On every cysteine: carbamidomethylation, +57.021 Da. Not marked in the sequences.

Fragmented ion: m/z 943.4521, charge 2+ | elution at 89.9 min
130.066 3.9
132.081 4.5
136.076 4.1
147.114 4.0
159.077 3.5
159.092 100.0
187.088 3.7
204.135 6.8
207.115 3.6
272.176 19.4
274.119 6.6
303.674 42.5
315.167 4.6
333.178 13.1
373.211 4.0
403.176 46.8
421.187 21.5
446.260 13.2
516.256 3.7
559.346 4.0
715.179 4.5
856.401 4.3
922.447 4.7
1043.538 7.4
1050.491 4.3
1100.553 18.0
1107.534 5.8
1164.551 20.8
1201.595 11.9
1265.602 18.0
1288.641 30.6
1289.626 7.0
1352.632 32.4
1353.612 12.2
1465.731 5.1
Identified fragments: 147.114: y(1) +K; 204.135: y(2) +G; 333.178: y(3) +E; 446.260: y(4) +L; 559.346: y(5) +L; 922.447: y(8) +SM[Oxidation]E; 1107.534: y(11) +GGA; 1164.551: y(12) +G; 1265.602: y(13) +T; 1352.632: y(14) +S; 1465.731: y(15) +I; 421.187: b(3) +FSW; 315.167: y(3)-H2O; 1043.538: y(11)-CH4SO; 1100.553: y(12)-CH4SO; 1288.641: y(14)-CH4SO; 403.176: b(3)-H2O; 516.256: b(4)-H2O; 207.115: a(2); 159.077: int(TG); 274.119: int(SW); 159.092: imm. W
Best match: FSWISTGGGASM[Oxidation]ELLEGK
Reliability: 0.99
Mods: oxidation on M12; Monoisotopic mass: 1884.8928 Da; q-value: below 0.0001; Taxon: Streptococcus mutans; Neutral mass: 1884.890 Da; Order not shown by the fragments: F1-W3, G8-A10, S11-E13

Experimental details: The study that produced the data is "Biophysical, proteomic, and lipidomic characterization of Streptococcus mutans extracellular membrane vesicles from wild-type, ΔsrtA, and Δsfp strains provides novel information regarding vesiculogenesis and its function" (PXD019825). The sample was prepared from Streptococcus mutans serotype C. The protease here was trypsin. MS instrument: Q Exactive HF.